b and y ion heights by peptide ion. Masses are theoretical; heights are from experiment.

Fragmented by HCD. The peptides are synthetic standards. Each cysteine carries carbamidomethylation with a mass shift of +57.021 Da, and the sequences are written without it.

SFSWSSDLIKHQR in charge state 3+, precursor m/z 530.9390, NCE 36
175.119	57	y1
220.622	7	y3^2
235.108	59	b2
303.178	40	y2
322.140	6	b3
341.211	13	y5^2
397.753	11	y6^2
440.236	78	y3
455.267	8	y7^2
498.783	30	y8^2
542.299	93	y9^2
568.331	100	y4
635.339	27	y10^2
678.855	47	y11^2
681.415	49	y5
794.500	39	y6
909.526	24	y7
996.559	41	y8
1083.591	82	y9

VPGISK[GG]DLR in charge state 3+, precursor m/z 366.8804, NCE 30
175.119	18	y1
197.128	5	b2
254.150	3	b3
288.203	100	y2
323.188	2	y4^2
366.704	4	y5^2
403.230	34	y3
423.246	8	y6^2
451.756	1	y7^2
462.761	3	b8^2
500.283	16	y8^2
645.368	5	y4
732.400	30	y5
845.484	17	y6
902.505	21	y7

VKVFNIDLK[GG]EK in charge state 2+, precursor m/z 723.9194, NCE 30
147.113	11	y1
228.171	63	b2
276.155	8	y2
327.239	41	b3
474.307	5	b4
518.293	23	y3
560.803	4	y8^2
588.350	3	b5
610.338	4	y9^2
631.377	29	y4
674.385	51	y10^2
701.434	8	b6
746.404	43	y5
816.461	6	b7
859.488	26	y6
973.531	51	y7
1120.600	100	y8
1171.683	5	b9
1219.668	89	y9
1300.726	3	b10

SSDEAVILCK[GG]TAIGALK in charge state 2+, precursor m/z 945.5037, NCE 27
147.113	5	y1
175.071	2	b2
260.197	9	y2
290.098	7	b3
331.234	5	y3
388.255	35	y4
419.141	8	b4
490.178	45	b5
501.340	11	y5
572.377	12	y6
589.246	58	b6
594.842	6	y10^2
651.384	10	y11^2
673.424	18	y7
700.918	7	y12^2
702.330	33	b7
736.437	8	y13^2
800.958	3	y14^2
815.415	12	b8
858.472	8	y15^2
915.562	21	y8
975.445	5	b9
1075.593	74	y9
1188.677	100	y10
1217.583	2	b10
1301.761	95	y11
1389.668	3	b12
1400.829	26	y12
1471.866	9	y13
1502.752	8	b13

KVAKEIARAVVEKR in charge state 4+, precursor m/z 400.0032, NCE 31
152.111	2	y2^2
175.119	42	y1
216.632	1	y3^2
228.171	4	b2
266.166	5	y4^2
278.676	1	b5^2
299.208	5	b3
303.214	48	y2
335.218	2	b6^2
347.889	7	y9^3
356.229	1	b10^3
427.303	3	b4
432.257	32	y3
433.602	26	y11^3
457.281	46	y12^3
464.788	56	y8^2
484.306	11	b9^2
490.303	59	y13^3
521.330	61	y9^2
531.325	13	y4
533.840	10	b10^2
556.345	2	b5
583.374	4	b11^2
585.851	100	y10^2
630.393	2	y5
647.896	1	b12^2
649.899	36	y11^2
685.417	30	y12^2
701.430	3	y6

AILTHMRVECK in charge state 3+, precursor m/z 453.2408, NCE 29
147.113	4	y1
185.128	16	b2
307.143	14	y2
334.183	2	b6^2
411.702	3	y6^2
480.231	40	y7^2
530.755	56	y8^2
535.254	2	y4
587.297	100	y9^2
643.839	6	y10^2
691.356	4	y5
822.396	11	y6
959.455	6	y7
1060.503	1	y8

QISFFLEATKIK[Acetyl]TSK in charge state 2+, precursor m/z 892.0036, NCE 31
147.113	48	y1
234.145	14	y2
242.150	70	b2
329.182	30	b3
335.193	44	y3
476.250	13	b4
505.298	57	y4
524.306	11	y9^2
618.382	44	y5
654.382	31	y11^2
746.477	28	y6
771.432	40	y13^2
847.525	48	y7
918.562	85	y8
1047.604	100	y9
1160.688	99	y10
1307.757	60	y11
1454.825	14	y12
1541.857	53	y13

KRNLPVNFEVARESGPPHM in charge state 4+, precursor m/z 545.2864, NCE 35
150.058	57	y1
256.669	21	b4^2
287.117	38	y2
305.195	94	b5^2
354.729	51	b6^2
384.170	38	y3
399.246	28	b3
411.751	21	b7^2
481.223	36	y4
491.232	17	y9^2
512.330	100	b4
538.244	19	y5
540.766	55	y10^2
547.634	17	b14^3
549.806	9	b9^2
566.641	55	b15^3
599.341	13	b10^2
605.288	62	y11^2
625.276	11	y6
678.822	49	y12^2
708.452	28	b6
735.843	43	y13^2
822.494	23	b7
849.458	40	b15^2
981.457	17	y9
1080.526	6	y10
1209.568	6	y11